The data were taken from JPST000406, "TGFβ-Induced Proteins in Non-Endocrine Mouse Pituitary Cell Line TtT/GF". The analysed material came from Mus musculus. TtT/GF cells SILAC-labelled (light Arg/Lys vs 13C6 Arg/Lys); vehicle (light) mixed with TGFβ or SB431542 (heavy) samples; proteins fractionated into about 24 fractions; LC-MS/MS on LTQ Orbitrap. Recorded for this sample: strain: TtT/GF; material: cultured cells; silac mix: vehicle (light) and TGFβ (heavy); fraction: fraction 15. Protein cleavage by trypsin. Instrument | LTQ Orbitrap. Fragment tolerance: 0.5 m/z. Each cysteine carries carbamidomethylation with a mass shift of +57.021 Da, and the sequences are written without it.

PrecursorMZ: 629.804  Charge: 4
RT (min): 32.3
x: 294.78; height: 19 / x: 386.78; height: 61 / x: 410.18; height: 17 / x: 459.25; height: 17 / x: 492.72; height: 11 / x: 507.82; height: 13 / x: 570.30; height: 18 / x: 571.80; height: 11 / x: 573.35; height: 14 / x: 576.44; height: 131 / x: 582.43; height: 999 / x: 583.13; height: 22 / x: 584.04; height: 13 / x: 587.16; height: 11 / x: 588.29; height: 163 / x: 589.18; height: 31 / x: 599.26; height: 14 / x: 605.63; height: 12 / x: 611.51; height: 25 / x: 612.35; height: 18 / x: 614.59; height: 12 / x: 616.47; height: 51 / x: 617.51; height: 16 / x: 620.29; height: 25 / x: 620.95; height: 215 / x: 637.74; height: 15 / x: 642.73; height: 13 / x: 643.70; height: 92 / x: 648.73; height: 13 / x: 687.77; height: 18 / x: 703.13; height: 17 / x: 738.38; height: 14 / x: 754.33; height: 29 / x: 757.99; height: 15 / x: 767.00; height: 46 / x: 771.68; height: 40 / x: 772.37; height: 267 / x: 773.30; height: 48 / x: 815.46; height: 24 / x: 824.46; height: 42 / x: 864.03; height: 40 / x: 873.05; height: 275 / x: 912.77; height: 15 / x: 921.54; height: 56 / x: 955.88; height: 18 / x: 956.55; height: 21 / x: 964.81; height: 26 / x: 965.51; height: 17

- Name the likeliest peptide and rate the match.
  R[+6.0201]PGAAEPSPDGTTGHTYNQYTQR[+6.0201]
Assignment confidence: 99%

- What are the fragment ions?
  * 815.46 = y6
* 767.00 = y13^2
* 824.46 = y14^2
* 873.05 = y15^2
* 582.43 = y15^3
* 611.51 = y16^3
* 964.81 = y17^2
* 643.70 = y17^3
* 588.29 = b6
* 772.37 = b8
* 386.78 = b8^2
* 864.03 = y15-18^2
* 576.44 = y15-18^3
* 754.33 = b8-18
* 589.18 = b6 iso1
* 773.30 = b8 iso1

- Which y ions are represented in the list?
  y6, y13, y14, y15, y16 and y17.

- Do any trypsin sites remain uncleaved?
  No, none.

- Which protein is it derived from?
  Fibronectin (Fn1, P11276), residues 2425 to 2447.